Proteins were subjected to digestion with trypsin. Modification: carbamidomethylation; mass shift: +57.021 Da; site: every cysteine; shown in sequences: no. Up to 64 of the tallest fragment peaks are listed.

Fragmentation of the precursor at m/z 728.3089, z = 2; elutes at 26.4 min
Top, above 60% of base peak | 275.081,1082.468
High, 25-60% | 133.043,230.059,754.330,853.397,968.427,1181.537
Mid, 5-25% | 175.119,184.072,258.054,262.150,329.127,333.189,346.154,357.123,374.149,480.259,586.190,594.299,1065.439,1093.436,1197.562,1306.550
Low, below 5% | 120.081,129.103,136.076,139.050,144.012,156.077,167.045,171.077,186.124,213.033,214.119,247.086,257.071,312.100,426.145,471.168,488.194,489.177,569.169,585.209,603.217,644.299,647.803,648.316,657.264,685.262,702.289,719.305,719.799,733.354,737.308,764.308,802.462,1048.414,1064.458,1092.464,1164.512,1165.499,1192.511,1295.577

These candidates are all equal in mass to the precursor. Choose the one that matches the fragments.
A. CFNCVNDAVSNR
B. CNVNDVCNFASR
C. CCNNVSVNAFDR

Final answer: B, CNVNDVCNFASR. b and y ions matched in the spectrum: 2 for A, 16 for B and 2 for C.

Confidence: secure, 99%
Assigned peaks:
- y9, 1082.468
- b2, 275.081
- y6, 754.330
- y10, 1181.537
- y7, 853.397
- y8, 968.427
- a1, 133.043
- b3, 374.149
- y5, 594.299
- y3, 333.189
- b2-NH3, 258.054
- y9-NH3, 1065.439
- y4, 480.259
- a3, 346.154
- y2, 262.150
- y1, 175.119
- b5-NH3, 586.190
- b3-NH3, 357.123
- precursor-NH3++, 719.799
- b5, 603.217
- y10-NH3, 1164.512
- y6-NH3, 737.308
- precursor-H2O++, 719.305
- int(NV-CO), 186.124
- b6-NH3, 685.262
- b2-H2O, 257.071
- y11, 1295.577
- imm. F, 120.081
- int(NV), 214.119
- b4-NH3, 471.168
- int(NDVC), 489.177
- a2, 247.086
- b4, 488.194
- b6, 702.289
- y9-H2O, 1064.458
- b5-H2O, 585.209